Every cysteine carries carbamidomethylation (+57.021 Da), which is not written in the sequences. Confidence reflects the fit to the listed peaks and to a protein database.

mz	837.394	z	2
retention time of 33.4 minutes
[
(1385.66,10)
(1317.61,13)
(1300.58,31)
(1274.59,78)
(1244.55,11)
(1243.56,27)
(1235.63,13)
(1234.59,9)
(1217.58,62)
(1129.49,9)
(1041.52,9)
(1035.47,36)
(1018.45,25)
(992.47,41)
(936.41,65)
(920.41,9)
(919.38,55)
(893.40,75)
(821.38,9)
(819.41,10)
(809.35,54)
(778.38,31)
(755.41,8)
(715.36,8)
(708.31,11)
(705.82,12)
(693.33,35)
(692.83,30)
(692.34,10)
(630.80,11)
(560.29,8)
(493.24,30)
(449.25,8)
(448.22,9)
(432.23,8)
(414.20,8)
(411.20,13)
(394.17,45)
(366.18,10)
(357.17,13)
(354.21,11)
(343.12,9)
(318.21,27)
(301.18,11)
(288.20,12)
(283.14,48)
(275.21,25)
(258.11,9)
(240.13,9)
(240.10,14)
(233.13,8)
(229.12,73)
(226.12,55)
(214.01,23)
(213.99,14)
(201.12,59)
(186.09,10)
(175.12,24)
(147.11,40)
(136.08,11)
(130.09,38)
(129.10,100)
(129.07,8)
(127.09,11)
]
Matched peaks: 129.10 y1-H2O; 130.09 y1-NH3; 147.11 y1; 201.12 a2; 229.12 b2; 283.14 internal QGP; 301.18 y2-NH3; 318.21 y2; 357.17 b3; 411.20 internal QGPQ; 414.20 b4; 432.23 y3-NH3; 449.25 y3; 493.24 b5-H2O; 560.29 y4-NH3; 630.80 y10++; 692.34 y5; 821.38 y6; 919.38 y7-NH3; 936.41 y7; 1018.45 y8-NH3; 1035.47 y8; 1243.56 y10-NH3; 1300.58 y11-NH3; 1317.61 y11
First choice: VEQGPQVDEDQMK[Carbamyl]K, 0.90
Molecular formula: C68H112N20O27S; Share of listed intensity explained: 48%; Protein: aldehyde dehydrogenase (NAD(+)) (DPMN_103504, A0A9D4HA63); Taxon: Dreissena polymorpha

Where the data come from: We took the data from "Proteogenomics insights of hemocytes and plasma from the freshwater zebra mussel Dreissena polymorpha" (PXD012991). Origin (species): Dreissena polymorpha. The sample was digested using trypsin. Run on Q Exactive.